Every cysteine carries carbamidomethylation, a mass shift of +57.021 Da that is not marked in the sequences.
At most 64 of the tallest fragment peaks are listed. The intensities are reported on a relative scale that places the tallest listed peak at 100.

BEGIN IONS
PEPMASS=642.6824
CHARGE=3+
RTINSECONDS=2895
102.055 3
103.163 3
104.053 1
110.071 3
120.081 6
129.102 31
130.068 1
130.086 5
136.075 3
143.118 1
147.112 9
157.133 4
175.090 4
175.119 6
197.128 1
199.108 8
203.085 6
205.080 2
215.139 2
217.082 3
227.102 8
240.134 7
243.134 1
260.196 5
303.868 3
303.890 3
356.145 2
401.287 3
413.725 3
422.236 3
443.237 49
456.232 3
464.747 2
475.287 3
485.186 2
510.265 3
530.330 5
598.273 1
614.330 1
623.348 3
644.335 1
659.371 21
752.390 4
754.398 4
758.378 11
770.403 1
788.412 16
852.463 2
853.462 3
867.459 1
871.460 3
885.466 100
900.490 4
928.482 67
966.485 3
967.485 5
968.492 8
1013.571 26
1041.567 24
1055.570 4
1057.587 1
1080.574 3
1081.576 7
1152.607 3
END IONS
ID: ASSRLENLGIPEEELLR, 99%
Modified residues: none
Precursor error: +1.8 ppm
Explained intensity: 71%
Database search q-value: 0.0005
Protein: Protein Dr1 (DR1, Q01658)
Taxon: Homo sapiens
Observed mass: 1925.025 Da
Order not shown by the fragments: A1-E6
Annotated peaks: 175.119 = y(1), 401.287 = y(3), 530.330 = y(4), 659.371 = y(5), 788.412 = y(6), 885.466 = y(7), 443.237 = y(7)++, 1055.570 = y(9), 644.335 = b(6), 758.378 = b(7), 871.460 = b(8), 928.482 = b(9), 464.747 = b(9)++, 1041.567 = b(10), 770.403 = y(6)-H2O, 867.459 = y(7)-H2O, 754.398 = y(13)-NH3++, 456.232 = b(9)-NH3++, 900.490 = a(9), 1013.571 = a(10), 199.108 = internal-PE-CO, 215.139 = internal-LE-CO, 227.102 = internal-PE, 243.134 = internal-LE, 356.145 = internal-PEE, 485.186 = internal-PEEE, 598.273 = internal-PEEEL, 102.055 = Imm-E
Likely interfering peptide: MALDVEIATYR (2+, m/z 641.33): 203.085 = b(2), 510.265 = y(4), 623.348 = y(5), 752.390 = y(6), 966.485 = y(8)

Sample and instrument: Source organism: Homo sapiens. Sample details: material: right atrium biopsy; clinical group: mitral valve regurgitation; fraction: 8. The peptides come from proteins digested with trypsin. The instrument in this experiment was Q Exactive; ions were fragmented by HCD.